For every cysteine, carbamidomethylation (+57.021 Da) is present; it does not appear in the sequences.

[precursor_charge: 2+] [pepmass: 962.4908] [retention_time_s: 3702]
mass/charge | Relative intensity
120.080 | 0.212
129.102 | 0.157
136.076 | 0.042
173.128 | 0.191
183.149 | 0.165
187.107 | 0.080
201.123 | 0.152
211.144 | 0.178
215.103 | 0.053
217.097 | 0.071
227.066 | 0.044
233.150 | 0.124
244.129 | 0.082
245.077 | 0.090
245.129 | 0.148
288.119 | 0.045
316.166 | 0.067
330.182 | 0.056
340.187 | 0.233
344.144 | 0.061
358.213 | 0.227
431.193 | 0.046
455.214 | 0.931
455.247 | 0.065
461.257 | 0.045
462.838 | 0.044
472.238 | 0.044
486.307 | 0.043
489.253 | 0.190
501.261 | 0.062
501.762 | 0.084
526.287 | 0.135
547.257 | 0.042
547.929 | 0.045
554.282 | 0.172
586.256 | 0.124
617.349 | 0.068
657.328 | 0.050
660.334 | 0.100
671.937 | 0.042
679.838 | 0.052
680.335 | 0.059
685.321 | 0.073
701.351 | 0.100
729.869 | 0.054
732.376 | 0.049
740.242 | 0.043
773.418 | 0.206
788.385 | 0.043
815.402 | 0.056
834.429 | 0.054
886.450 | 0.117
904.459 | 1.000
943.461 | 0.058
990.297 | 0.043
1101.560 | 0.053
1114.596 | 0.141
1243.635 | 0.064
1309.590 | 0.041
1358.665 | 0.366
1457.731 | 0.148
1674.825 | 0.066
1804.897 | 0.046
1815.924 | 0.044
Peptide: ATDKPFLMPIEDVFSIT (confident, 99%)
Chemical formula: C89H138N18O27S
Calculated monoisotopic mass: 1922.9700 Da
Mass error: -1.5 ppm
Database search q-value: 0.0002
Source protein: Elongation factor Tu (tuf, A0A2G9IHV0)
Location: 207-223
Order taken from the database: A1-D3, K4-F6, F14-S15, I16-T17
Fragment ions: 120.08 [imm. F], 233.15 [y2], 288.12 [b3], 340.19 [internal PIE], 344.14 [internal EDV], 358.21 [internal PFL], 455.21 [internal PIED], 486.31 [internal KPFL], 489.25 [internal PFLM], 501.26 [b9²⁺], 554.28 [internal PIEDV], 660.33 [b6], 679.84 [b12²⁺], 680.34 [b12²⁺ iso1], 701.35 [internal PIEDVF], 773.42 [b7], 886.45 [b8-H2O], 904.46 [b8], 1114.60 [b10], 1243.64 [b11], 1358.67 [b12], 1457.73 [b13]

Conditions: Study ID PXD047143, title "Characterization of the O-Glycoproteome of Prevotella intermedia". The analysed material came from Prevotella intermedia ATCC 25611 = DSM 20706. Sample conditions: strain: ATCC 25611. The proteins were cleaved with trypsin. Instrument for these spectra: Orbitrap Fusion Lumos.